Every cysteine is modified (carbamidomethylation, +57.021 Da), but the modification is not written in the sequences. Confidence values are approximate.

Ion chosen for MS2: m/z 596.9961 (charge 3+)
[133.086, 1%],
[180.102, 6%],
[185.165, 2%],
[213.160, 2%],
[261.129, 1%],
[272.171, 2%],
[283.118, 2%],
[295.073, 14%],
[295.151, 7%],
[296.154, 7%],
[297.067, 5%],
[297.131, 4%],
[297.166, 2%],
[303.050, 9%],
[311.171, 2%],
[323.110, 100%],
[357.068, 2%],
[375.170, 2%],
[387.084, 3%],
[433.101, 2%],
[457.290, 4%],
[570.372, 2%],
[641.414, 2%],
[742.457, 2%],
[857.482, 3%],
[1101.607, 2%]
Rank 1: IM(ox)NLTVMLDTALGKPR - highly likely, 90%
PTMs: oxidation on M2
Chemical formula: C77H137N21O23S2
Calculated monoisotopic mass: 1787.9638 Da
Precursor error: +1.5 ppm
Share of listed intensity explained: 11%
Cleavages seen: 9 of 15
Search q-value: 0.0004
Precursor neutral mass: 1787.966 Da
What each peak is:
| m/z | ion |
|---|---|
| 272.171 | y2 |
| 457.290 | y4 |
| 570.372 | y5 |
| 641.414 | y6 |
| 742.457 | y7 |
| 857.482 | y8 |
| 1101.607 | y10 |
| 261.129 | b2 |
| 375.170 | b3 |
| 311.171 | b3-CH4SO |

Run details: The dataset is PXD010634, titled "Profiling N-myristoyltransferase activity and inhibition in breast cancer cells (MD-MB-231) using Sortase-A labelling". The sample under study is from Homo sapiens. Enzymatic digestion was performed using trypsin. Fragmentation: HCD; instrument: Q Exactive.